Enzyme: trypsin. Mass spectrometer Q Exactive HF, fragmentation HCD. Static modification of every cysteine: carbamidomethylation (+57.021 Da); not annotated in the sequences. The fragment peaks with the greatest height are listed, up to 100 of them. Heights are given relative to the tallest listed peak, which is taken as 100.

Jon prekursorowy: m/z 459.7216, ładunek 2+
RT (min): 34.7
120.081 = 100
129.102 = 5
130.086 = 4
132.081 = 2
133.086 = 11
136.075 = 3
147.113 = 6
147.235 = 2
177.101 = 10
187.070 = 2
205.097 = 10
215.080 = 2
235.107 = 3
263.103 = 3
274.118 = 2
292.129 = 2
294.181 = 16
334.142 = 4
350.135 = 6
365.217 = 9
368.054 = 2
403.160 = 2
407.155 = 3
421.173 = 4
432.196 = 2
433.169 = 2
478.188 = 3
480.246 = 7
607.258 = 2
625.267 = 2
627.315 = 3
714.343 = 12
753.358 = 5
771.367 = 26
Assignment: FGSFDAFK
Est. probability: 99%
Runners-up: none in contention
Modifications: none
Precursor mass error: +0.4 ppm
Share of listed intensity explained: 89%
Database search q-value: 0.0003
Order taken from the database: none
Peak labels:
y1 +K: 147.113
y2 +F: 294.181
y3 +A: 365.217
y4 +D: 480.246
y5 +F: 627.315
y6 +S: 714.343
y7 +G: 771.367
b2 +FG: 205.097
b3 +S: 292.129
b6 +FDA: 625.267
y1-H2O: 129.102
y1-NH3: 130.086
y7-H2O: 753.358
b3-H2O: 274.118
b6-H2O: 607.258
a2: 177.101
internal-DA: 187.070
internal-SF: 235.107
internal-FD: 263.103
internal-FDA: 334.142
internal-SFD: 350.135
internal-GSFD: 407.155
internal-SFDA: 421.173
imm F: 120.081